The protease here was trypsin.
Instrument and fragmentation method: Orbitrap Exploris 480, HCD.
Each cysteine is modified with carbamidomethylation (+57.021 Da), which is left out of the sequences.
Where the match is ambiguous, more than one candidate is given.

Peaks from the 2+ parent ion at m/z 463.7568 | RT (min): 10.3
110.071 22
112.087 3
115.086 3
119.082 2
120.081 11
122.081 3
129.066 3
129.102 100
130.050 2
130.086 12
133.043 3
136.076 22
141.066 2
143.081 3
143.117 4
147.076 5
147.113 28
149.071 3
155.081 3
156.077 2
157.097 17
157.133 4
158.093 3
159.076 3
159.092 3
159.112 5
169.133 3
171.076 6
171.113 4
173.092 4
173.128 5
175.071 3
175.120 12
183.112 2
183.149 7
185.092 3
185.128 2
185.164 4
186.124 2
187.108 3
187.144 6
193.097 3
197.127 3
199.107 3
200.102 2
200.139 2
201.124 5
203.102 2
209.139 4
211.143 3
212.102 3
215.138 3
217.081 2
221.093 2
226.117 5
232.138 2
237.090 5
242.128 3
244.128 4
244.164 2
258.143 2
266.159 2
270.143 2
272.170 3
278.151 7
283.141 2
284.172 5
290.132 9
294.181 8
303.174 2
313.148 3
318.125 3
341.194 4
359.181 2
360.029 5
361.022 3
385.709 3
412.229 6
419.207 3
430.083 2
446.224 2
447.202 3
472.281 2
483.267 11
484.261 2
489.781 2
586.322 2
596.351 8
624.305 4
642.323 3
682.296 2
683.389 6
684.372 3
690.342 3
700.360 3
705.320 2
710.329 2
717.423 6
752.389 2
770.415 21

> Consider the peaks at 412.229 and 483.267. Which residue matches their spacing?
They sit 71.038 apart, and that matches alanine (A) (residue mass 71.037).

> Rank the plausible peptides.
GVSSLAAGHK, probability 0.99

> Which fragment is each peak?
mz,ion
110.071,imm H
115.086,int. AA-CO
129.066,int. AG
129.102,a2
130.086,y1-NH3
143.081,int. AA
147.076,int. SS-CO
147.113,y1
157.097,b2
157.133,int. LA-CO
159.112,int. VS-CO
173.128,int. SL-CO
175.071,int. SS
183.112,int. SL-H2O
185.128,int. LA
187.108,int. VS
200.102,int. AAG
201.124,int. SL
226.117,b3-H2O
244.128,b3
266.159,y2-H2O
284.172,y2
313.148,b4-H2O
341.194,y3
385.709,y8^2
412.229,y4
483.267,y5
586.322,b7
596.351,y6
683.389,y7
770.415,y8